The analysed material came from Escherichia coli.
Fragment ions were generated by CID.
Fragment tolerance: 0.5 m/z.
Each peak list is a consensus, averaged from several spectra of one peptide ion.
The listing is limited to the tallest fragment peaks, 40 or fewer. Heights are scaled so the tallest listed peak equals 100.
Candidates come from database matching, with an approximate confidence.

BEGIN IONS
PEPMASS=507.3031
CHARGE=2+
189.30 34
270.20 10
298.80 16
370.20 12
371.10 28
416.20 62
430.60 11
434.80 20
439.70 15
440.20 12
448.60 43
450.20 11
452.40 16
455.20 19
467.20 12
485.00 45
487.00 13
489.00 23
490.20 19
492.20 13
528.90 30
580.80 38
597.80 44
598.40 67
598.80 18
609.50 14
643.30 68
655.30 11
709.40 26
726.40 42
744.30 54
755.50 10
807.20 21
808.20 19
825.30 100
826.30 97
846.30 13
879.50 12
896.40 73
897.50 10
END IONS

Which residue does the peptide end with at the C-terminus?
Valine, i.e. V.

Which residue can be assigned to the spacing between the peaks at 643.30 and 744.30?
The gap comes to 101.00. The residue that fits is threonine (T), residue mass 101.05.

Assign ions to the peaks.
189.30 (y2), 416.20 (y5), 643.30 (y7), 744.30 (y8), 270.20 (b3), 371.10 (b4), 485.00 (b5), 598.40 (b6), 655.30 (b7), 726.40 (b8), 825.30 (b9), 896.40 (b10), 467.20 (b5-H2O), 709.40 (b8-NH3), 879.50 (b10-NH3), 897.50 (b10 isotope)

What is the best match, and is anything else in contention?
GVLTNLGAVAV (prob. 0.99)

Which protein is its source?
Phosphoenolpyruvate carboxykinase (ATP) (pckA, P22259), residues 47 to 57.

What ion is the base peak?
Assignment for m/z 825.30: b9, i.e. the first 9 residues (GVLTNLGAV), charge 1+.

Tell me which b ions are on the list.
b3, b4, b5, b6, b7, b8, b9 and b10.